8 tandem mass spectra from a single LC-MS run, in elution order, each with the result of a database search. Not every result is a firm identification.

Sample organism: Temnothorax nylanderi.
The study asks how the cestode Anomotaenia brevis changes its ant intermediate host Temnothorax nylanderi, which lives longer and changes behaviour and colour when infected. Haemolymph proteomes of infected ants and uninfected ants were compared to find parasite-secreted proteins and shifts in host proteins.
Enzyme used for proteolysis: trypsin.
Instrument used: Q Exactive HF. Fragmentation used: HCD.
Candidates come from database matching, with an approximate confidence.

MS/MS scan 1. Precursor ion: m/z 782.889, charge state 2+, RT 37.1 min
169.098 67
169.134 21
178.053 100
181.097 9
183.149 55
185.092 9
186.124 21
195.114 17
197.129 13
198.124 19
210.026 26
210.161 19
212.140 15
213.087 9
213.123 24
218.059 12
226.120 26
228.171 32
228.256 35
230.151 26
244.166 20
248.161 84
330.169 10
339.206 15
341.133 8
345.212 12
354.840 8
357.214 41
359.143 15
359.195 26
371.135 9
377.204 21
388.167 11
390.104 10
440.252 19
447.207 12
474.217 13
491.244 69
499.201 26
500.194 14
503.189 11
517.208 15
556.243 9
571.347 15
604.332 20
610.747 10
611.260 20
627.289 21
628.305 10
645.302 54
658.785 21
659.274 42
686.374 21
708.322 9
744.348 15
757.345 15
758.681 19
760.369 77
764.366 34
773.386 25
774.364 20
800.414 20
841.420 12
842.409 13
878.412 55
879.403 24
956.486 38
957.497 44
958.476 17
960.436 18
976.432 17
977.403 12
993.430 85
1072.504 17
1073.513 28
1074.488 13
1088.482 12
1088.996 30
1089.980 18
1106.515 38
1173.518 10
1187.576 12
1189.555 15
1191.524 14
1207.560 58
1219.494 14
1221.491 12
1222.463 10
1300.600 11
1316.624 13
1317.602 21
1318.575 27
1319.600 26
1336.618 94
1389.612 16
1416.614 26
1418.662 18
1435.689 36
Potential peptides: {"KVETLDNC[+57.0215]INETK via the M+1 peak": "secure"}
Mods: carbamidomethylation on C8 | Explained intensity: 44%
Annotated peaks: y2 248.161; y3 377.204; y4 491.244; y5 604.332; y6 764.366; y7 878.412; y8 993.430; y9 1106.515; y10 1207.560; y11 1336.618; y12 1435.689; b2 228.171; b3 357.214; b5 571.347; b6 686.374; b7 800.414; b8 960.436; b9 1073.513; b10 1187.576; b11 1316.624; y2-H2O 230.151; y3-H2O 359.195; y4-NH3 474.217; y10-H2O 1189.555; y11-H2O 1318.575; y11-NH3 1319.600; y12-NH3 1418.662; b2-H2O 210.161; b3-H2O 339.206; b4-H2O 440.252; p-H2O^2 773.386; int VET 330.169; int NC[+57.0215]I 388.167; int C[+57.0215]INE 517.208

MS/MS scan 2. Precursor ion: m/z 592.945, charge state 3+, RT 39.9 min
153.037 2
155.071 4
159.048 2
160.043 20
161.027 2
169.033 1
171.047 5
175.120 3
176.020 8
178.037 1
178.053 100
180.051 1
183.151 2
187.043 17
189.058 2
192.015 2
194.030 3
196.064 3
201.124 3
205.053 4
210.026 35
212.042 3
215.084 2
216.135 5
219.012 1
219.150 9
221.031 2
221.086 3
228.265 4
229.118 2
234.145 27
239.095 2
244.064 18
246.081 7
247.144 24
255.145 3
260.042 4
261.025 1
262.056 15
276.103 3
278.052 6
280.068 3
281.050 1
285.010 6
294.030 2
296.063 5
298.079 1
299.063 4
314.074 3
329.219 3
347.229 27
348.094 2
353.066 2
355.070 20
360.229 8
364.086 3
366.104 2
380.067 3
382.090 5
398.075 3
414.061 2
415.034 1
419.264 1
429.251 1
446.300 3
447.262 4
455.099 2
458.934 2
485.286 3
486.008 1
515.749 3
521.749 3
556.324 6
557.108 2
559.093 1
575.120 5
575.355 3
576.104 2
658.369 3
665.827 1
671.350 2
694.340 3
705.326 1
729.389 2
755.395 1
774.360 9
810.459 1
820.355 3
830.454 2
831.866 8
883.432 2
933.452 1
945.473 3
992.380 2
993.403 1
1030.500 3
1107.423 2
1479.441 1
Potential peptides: {"IDC[+57.0215]GQRYPDDAPNVR via the M+1 peak": "probable"}
Mods: carbamidomethylation on C3 | Explained intensity: 7%
Annotated peaks: y1 175.120; y4 485.286; y5 556.324; y6 671.350; y8 883.432; y11^2 665.827; y12^2 694.340; y13^2 774.360; y14^2 831.866; b2 229.118; a2 201.124

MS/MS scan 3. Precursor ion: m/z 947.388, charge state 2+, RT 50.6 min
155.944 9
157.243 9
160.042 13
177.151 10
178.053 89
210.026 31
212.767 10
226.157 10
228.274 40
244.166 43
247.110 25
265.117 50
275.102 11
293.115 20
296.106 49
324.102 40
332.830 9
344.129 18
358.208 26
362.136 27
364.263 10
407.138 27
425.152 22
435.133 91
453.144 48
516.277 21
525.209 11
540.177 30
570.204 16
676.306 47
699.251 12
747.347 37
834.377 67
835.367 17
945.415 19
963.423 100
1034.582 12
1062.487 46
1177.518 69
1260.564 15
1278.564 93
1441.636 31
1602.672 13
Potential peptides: {"EYC[+57.0215]YTDVESAC[+57.0215]GTNPK": "secure"}
Mods: carbamidomethylation on C3 and carbamidomethylation on C11 | Explained intensity: 72% | Peptide ends: one end was not made by the enzyme
Annotated peaks: y2 244.166; y3 358.208; y5 516.277; y6 676.306; y7 747.347; y8 834.377; y9 963.423; y10 1062.487; y11 1177.518; y12 1278.564; y13 1441.636; b2 293.115; b3 453.144; y2-H2O 226.157; y9-H2O 945.415; y12-H2O 1260.564; b2-H2O 275.102; b3-H2O 435.133; b5-H2O 699.251; a2 265.117; a3 425.152; int YC[+57.0215]-CO 296.106; int YC[+57.0215] 324.102; int C[+57.0215]YTD 540.177

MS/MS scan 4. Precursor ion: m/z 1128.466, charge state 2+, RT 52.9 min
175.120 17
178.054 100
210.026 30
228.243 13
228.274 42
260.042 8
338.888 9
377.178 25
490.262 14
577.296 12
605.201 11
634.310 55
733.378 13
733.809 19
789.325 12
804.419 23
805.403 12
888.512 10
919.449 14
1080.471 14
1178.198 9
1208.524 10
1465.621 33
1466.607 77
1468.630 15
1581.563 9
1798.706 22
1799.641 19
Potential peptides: {"IASGQGC[+57.0215]DPC[+57.0215]EC[+57.0215]DAVGSISDR via the M+2 peak": "secure"}
Mods: carbamidomethylation on C7, carbamidomethylation on C10 and carbamidomethylation on C12 | Explained intensity: 35%
Annotated peaks: y1 175.120; y3 377.178; y4 490.262; y5 577.296; y6 634.310; y7 733.378; y8 804.419; y9 919.449; y11 1208.524; y13 1465.621; b8 789.325

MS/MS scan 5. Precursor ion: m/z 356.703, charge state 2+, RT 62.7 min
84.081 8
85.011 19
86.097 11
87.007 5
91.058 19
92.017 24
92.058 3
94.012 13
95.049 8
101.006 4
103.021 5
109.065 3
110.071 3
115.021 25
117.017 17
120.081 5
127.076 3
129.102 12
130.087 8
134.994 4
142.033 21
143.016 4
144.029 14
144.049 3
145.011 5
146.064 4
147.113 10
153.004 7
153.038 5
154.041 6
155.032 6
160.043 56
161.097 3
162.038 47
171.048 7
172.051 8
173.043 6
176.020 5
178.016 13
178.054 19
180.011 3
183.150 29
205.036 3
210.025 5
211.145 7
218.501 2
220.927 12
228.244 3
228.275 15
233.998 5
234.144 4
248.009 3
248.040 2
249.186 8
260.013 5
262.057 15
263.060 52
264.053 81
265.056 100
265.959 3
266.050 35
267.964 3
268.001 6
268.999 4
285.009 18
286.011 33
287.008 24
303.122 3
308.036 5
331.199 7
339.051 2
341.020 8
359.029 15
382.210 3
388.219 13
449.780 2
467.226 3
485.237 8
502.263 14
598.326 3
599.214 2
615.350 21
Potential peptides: {"PLNGPSK": "probable"}
Mods: none | Explained intensity: 15% | Peptide ends: one end was not made by the enzyme
Annotated peaks: y1 147.113; y2 234.144; y3 331.199; y4 388.219; y5 502.263; y6 615.350; b2 211.145; b4 382.210; y1-H2O 129.102; y1-NH3 130.087; y5-NH3 485.237; y6-NH3 598.326; a2 183.150; imm K-NH3 84.081; imm L/I 86.097

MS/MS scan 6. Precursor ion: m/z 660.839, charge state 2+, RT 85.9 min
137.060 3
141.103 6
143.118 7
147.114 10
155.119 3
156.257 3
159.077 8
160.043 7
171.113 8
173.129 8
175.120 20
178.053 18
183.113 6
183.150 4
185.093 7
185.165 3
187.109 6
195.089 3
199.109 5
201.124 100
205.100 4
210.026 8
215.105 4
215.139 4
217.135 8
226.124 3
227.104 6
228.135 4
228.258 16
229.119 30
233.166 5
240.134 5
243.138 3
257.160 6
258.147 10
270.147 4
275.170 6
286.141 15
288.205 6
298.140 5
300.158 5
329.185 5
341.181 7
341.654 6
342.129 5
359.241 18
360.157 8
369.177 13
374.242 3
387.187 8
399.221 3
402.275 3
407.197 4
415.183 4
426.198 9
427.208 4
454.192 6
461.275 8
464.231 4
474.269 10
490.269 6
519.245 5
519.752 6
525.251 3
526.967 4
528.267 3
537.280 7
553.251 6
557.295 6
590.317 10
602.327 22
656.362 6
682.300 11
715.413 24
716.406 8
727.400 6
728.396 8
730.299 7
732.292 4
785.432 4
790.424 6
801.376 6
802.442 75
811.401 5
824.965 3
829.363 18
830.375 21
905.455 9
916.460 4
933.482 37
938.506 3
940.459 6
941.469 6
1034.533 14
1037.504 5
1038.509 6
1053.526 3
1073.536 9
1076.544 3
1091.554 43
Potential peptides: {"DLGTMSLQDAIR via the M+1 peak": "secure"}
Mods: none | Explained intensity: 52%
Annotated peaks: y1 175.120; y2 288.205; y3 359.241; y4 474.269; y5 602.327; y6 715.413; y7 802.442; y8 933.482; y9 1034.533; y10 1091.554; b2 229.119; b3 286.141; b4 387.187; y8-NH3 916.460; y10-H2O 1073.536; y10-H2O^2 537.280; b4-H2O 369.177; a2 201.124; a3 258.147; int LG-CO 143.118; int GT 159.077; int LG 171.113; int DAI 300.158; int SLQ 329.185

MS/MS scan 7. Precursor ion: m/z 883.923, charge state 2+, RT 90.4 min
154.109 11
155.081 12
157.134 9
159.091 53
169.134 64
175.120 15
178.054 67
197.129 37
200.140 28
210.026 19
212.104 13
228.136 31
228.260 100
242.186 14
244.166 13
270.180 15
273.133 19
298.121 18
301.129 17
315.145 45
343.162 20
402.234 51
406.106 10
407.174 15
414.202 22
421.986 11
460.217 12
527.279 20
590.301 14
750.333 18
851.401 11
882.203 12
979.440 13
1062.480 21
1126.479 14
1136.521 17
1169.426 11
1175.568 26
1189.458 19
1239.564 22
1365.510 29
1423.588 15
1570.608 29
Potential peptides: {"NLDALLM[+15.9949]QTC[+57.0215]GPNFR via the M+1 peak": "secure"}
Mods: oxidation on M7 and carbamidomethylation on C10 | Explained intensity: 26%
Annotated peaks: y1 175.120; y5 590.301; y6 750.333; y8 979.440; y9 1126.479; y10 1239.564; b2 228.136; b3 343.162; b4 414.202; b5 527.279; y9-CH4SO 1062.480; y10-CH4SO 1175.568; a2 200.140

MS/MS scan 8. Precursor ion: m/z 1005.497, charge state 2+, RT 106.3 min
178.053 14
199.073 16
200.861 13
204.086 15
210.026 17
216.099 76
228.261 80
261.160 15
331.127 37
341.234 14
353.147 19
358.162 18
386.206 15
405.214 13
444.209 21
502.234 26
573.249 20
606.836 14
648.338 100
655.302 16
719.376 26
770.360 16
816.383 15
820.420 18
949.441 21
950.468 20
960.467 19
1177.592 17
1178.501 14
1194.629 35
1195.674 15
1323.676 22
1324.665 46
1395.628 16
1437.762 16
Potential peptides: {"NTDLELFN[+0.9840]IETAPFQEK": "uncertain", "NTDLELFNIETAPFQEK via the M+1 peak": "outside chance"}
The 1 Da shift has two readings: isotope or deamidation.
Annotated peaks, taking the likeliest candidate: y5 648.338; y6 719.376; y7 820.420; y10 1177.592; y11 1324.665; b2 216.099; b3 331.127; b4 444.209; b5 573.249; y3-H2O 386.206; b2-NH3 199.073; b7-NH3 816.383; int LF 261.160; int DLE 358.162; int PFQE 502.234